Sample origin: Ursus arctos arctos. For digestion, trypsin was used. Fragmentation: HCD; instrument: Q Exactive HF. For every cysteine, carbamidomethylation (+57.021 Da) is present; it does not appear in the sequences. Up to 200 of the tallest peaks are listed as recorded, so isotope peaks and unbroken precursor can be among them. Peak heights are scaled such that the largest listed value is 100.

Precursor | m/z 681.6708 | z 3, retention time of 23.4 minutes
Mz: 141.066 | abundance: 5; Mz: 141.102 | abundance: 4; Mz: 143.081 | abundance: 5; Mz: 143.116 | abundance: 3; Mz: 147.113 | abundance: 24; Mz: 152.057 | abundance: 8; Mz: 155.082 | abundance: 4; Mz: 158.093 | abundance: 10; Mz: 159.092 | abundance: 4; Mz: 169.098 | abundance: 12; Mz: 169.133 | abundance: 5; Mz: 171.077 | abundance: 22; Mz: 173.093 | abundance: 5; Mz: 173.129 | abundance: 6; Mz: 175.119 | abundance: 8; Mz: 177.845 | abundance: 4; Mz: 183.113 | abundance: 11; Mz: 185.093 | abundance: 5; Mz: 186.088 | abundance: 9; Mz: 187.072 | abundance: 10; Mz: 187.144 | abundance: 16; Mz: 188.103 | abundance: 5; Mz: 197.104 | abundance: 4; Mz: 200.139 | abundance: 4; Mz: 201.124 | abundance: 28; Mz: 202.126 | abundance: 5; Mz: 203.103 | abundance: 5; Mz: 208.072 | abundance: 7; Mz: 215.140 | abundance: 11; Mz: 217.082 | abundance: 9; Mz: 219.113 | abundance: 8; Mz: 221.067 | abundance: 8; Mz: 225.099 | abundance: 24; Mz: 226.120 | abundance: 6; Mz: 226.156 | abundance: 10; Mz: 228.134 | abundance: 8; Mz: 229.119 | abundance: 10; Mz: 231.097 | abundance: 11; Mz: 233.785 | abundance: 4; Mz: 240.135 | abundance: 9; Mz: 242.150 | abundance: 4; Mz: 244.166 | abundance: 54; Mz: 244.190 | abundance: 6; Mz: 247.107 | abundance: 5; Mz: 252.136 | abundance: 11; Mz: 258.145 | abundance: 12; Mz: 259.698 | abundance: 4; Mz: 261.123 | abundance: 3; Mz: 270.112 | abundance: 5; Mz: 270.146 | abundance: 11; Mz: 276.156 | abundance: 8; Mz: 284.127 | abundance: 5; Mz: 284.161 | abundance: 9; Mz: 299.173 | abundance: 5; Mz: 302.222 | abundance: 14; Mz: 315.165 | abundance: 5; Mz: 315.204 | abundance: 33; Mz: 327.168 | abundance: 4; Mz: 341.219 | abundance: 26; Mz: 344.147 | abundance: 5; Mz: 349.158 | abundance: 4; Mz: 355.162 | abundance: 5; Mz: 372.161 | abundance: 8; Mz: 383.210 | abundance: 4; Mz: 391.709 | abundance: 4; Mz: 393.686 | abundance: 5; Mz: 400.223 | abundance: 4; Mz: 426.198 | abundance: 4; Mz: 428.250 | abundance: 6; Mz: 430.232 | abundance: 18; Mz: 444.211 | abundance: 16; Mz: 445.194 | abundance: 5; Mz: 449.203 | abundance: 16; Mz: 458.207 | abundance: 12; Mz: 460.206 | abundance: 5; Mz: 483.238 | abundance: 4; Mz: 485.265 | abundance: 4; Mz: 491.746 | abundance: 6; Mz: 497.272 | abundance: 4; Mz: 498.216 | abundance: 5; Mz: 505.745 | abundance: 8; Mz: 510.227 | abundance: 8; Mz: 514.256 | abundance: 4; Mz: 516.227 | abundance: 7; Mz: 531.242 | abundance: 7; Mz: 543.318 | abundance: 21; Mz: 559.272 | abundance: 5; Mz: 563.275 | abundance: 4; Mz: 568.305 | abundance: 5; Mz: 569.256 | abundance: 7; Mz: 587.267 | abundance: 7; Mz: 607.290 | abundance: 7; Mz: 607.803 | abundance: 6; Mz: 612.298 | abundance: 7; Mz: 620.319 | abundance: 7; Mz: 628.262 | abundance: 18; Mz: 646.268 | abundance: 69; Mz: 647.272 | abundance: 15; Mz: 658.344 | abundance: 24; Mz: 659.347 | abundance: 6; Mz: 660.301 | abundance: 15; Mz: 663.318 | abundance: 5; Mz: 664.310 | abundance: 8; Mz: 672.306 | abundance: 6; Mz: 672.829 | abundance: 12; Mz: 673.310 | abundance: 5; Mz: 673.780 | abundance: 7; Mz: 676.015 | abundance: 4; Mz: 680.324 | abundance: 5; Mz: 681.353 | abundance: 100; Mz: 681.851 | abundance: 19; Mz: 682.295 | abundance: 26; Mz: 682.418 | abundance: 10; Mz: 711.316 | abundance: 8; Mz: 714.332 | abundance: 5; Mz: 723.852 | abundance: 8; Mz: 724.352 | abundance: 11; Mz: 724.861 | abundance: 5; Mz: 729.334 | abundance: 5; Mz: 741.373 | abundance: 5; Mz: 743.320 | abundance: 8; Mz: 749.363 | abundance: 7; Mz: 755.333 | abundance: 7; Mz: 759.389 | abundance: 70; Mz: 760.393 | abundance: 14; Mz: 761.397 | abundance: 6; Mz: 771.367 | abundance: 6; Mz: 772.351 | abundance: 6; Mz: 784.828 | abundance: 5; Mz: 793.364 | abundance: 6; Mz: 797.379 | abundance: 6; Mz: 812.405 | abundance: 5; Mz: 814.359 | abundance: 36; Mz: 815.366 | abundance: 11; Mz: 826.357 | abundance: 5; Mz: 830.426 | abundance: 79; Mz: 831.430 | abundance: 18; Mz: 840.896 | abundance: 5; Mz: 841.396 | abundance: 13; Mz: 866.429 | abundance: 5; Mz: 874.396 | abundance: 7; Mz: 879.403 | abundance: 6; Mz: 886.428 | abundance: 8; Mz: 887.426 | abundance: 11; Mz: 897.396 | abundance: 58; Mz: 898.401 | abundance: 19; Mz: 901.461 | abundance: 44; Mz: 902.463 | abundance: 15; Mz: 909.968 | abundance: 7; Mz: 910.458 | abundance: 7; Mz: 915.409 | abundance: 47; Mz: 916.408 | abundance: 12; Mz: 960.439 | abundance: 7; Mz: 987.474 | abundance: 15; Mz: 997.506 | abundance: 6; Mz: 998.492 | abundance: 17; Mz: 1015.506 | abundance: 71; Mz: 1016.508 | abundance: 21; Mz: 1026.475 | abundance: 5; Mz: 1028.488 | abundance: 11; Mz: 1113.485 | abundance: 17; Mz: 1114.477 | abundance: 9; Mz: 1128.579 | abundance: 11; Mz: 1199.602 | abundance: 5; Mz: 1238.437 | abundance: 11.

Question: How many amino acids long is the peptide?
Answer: Residues: 20.

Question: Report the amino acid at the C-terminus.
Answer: Lysine, i.e. K.

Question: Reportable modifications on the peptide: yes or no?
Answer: None.

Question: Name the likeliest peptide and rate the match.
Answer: ADKESDPATINAATDIDAPK - 99%

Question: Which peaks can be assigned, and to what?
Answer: 147.113 is y1 | 244.166 is y2 | 315.204 is y3 | 430.232 is y4 | 543.318 is y5 | 658.344 is y6 | 759.389 is y7 | 830.426 is y8 | 901.461 is y9 | 1015.506 is y10 | 1128.579 is y11 | 187.072 is b2 | 315.165 is b3 | 444.211 is b4 | 531.242 is b5 | 646.268 is b6 | 743.320 is b7 | 372.161 is b7^2 | 814.359 is b8 | 915.409 is b9 | 458.207 is b9^2 | 1028.488 is b10 | 607.290 is b12^2 | 226.156 is y2-H2O | 741.373 is y7-H2O | 812.405 is y8-H2O | 997.506 is y10-H2O | 998.492 is y10-NH3 | 426.198 is b4-H2O | 628.262 is b6-H2O | 897.396 is b9-H2O | 449.203 is b9-H2O^2 | 505.745 is b10-H2O^2 | 141.102 is int. PA-CO | 143.081 is int. AA | 155.082 is int. AT-H2O | 158.093 is int. NA-CO | 169.098 is int. PA | 173.093 is int. AT | 186.088 is int. NA | 187.144 is int. TI-CO | 200.139 is int. IN-CO | 201.124 is int. DI-CO | 215.140 is int. TI | 217.082 is int. ES | 228.134 is int. IN | 229.119 is int. DI | 240.135 is int. KE-H2O | 252.136 is int. PAT-H2O | 258.145 is int. KE | 270.146 is int. PAT | 284.127 is int. DPA | 299.173 is int. INA | 344.147 is int. DID | 400.223 is int. ATIN | 445.194 is int. TDID | 460.206 is int. DKES | 497.272 is int. PATIN | 202.126 is int. DI-CO M+1 | 647.272 is b6 M+1 | 659.347 is y6 M+1 | 760.393 is y7 M+1 | 761.397 is y7 M+2 | 815.366 is b8 M+1 | 831.430 is y8 M+1 | 898.401 is b9-H2O M+1 | 902.463 is y9 M+1 | 916.408 is b9 M+1 | 1016.508 is y10 M+1

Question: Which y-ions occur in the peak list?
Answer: y1, y2, y3, y4, y5, y6, y7, y8, y9, y10 and y11.